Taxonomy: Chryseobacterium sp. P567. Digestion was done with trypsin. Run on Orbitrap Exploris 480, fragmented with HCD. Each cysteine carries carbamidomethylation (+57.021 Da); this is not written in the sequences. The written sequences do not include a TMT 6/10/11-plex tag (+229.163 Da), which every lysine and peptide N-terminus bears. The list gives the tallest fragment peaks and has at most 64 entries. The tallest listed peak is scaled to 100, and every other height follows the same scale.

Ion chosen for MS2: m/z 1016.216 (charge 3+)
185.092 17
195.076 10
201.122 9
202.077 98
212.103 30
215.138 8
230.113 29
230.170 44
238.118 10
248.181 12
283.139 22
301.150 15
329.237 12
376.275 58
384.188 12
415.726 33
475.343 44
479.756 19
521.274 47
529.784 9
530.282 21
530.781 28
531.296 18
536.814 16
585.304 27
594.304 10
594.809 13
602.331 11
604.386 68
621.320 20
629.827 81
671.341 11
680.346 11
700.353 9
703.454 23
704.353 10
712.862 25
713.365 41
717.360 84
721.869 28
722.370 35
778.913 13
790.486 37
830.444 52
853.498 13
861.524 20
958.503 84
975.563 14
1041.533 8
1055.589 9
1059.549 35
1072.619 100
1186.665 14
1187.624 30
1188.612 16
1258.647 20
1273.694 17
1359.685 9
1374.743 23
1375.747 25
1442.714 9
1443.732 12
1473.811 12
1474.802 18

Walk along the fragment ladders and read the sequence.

The precursor, m/z 1016.216 with charge state 3+, has neutral mass 3045.626 Da.

The y series goes from the C-terminus, and its starting value is water plus a proton (19.018):
y1 376.275: +357.257 = K(+229.16)
y2 475.343: +99.068 = V
y3 604.386: +129.043 = E
y4 703.454: +99.068 = V
y5 790.486: +87.032 = S
y6 861.524: +71.038 = A
y7 975.563: +114.039 = N
y8 1072.619: +97.056 = P
y9 1186.665: +114.046 = N
y10 1273.694: +87.029 = S
y11 1374.743: +101.049 = T
y12 1473.811: +99.068 = V
Between the last y ion and the whole peptide (MH+): 1572.82 = residues not identified by this step

b ladder, read from the N-terminal end, beginning with a proton (1.007):
b1 329.237: +328.230 = V with the terminal +229.16
b3 531.296: +202.059 = a gap that could be A + M, or D + S
b4 602.331: +71.035 = A
b5 717.360: +115.029 = D
b6 830.444: +113.084 = L/I
b7 958.503: +128.059 = Q
b8 1059.549: +101.046 = T
b10 1258.647: +199.098 = a gap that could be A + Q
b11 1359.685: +101.038 = T

Across the two ladders, b 1359.685 to the complement of y 1473.811: 214.14 = a gap that could be L/I + T

Reading, N- to C-terminus: V(202.059 Da)ADLQT(199.098 Da)T(214.14 Da)VTSNPNASVEVK (unresolved stretches are given as masses). Any L could be I.

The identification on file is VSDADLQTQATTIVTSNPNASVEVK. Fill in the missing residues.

- SD: calculated 202.059, observed 202.059
- QA: calculated 199.096, observed 199.098
- TI: calculated 214.132, observed 214.14
The peptide's calculated mass is 3045.624 Da.

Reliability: 0.99
What each peak is:
int. VT: 201.122
int. NP: 212.103
int. TI: 215.138
int. QT: 230.113
whole tag: 230.170
int. PNA: 283.139
int. TQA: 301.150
b1: 329.237
y1: 376.275
y2: 475.343
b3: 531.296
y8 2+: 536.814
b4: 602.331
y3: 604.386
y4: 703.454
b5: 717.360
y5: 790.486
b6: 830.444
y6: 861.524
b7: 958.503
y7: 975.563
b8-H2O: 1041.533
y8-NH3: 1055.589
b8: 1059.549
y8: 1072.619
y9: 1186.665
b10: 1258.647
y10: 1273.694
b11: 1359.685
y11: 1374.743
y11 13C: 1375.747
y12: 1473.811
y12 13C: 1474.802